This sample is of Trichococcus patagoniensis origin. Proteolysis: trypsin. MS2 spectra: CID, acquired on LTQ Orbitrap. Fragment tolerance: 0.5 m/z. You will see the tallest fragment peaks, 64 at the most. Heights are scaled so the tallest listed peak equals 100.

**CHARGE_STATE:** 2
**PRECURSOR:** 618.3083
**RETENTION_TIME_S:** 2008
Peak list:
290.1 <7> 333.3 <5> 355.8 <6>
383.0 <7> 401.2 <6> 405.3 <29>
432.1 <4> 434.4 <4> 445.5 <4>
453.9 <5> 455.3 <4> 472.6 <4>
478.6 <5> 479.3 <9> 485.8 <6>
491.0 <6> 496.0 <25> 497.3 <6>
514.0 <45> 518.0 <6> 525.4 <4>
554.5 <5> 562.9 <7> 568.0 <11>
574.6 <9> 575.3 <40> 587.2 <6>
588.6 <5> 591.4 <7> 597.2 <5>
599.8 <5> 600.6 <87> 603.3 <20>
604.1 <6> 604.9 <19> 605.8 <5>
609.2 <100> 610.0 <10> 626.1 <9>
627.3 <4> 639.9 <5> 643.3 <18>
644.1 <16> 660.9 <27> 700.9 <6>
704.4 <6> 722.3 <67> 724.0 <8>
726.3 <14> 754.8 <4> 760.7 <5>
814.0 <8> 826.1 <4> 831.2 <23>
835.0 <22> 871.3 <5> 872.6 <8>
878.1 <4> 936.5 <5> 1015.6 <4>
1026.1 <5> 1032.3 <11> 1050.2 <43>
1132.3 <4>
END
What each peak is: 290.1 = y2 | 518.0 = y4 | 575.3 = y5 | 722.3 = y6 | 835.0 = y7 | 1050.2 = y9 | 514.0 = b5 | 660.9 = b6 | 831.2 = b8 | 1032.3 = y9-18 | 383.0 = b4-18 | 496.0 = b5-18 | 643.3 = b6-18 | 609.2 = parent-18(2+)
Proposed peptide: NANTLFGLDDR [secure]
Precursor error: +6.3 ppm; Cleavages seen: 7 of 10; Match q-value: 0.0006; Species: Trichococcus patagoniensis; Precursor neutral mass: 1234.602 Da